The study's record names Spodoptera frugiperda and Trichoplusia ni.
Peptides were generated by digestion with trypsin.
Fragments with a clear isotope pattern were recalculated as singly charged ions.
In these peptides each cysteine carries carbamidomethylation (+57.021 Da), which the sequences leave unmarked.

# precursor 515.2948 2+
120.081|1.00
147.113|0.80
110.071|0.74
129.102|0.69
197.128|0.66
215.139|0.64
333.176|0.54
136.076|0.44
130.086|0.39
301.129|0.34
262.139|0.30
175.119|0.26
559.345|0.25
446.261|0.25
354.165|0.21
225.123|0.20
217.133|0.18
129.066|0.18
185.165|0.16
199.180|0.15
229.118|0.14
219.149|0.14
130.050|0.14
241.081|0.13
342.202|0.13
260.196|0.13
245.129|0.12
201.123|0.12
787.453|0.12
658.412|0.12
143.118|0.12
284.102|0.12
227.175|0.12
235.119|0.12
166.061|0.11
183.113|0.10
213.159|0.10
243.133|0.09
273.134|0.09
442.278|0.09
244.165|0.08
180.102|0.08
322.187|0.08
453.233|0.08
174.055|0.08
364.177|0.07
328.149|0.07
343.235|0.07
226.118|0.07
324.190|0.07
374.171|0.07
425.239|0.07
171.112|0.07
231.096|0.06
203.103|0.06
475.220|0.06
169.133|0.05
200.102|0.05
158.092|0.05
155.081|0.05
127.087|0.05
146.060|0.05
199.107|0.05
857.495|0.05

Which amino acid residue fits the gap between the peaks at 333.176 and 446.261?
The gap is 113.085, which matches leucine or isoleucine (L/I), residue mass 113.084.

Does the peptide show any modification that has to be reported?
Nope.

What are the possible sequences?
1. EIEVLIADK [99%]

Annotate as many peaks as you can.
y1 147.113, y2 262.139, y3 333.176, y4 446.261, y5 559.345, y6 658.412, y7 787.453, b2 243.133, y1-H2O 129.102, y1-NH3 130.086, b2-H2O 225.123, b3-H2O 354.165, b4-H2O 453.233, a2 215.139, IEV-H2O internal 324.190, IEV internal 342.202

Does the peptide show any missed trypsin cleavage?
Missed cleavages: none.

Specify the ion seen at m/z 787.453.
The peak at m/z 787.453 belongs to y7, i.e. the last 7 residues (EVLIADK), charge 1+.

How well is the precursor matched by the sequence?
Calculated m/z: 515.2950; error: -0.3 ppm.

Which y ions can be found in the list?
y1, y2, y3, y4, y5, y6 and y7.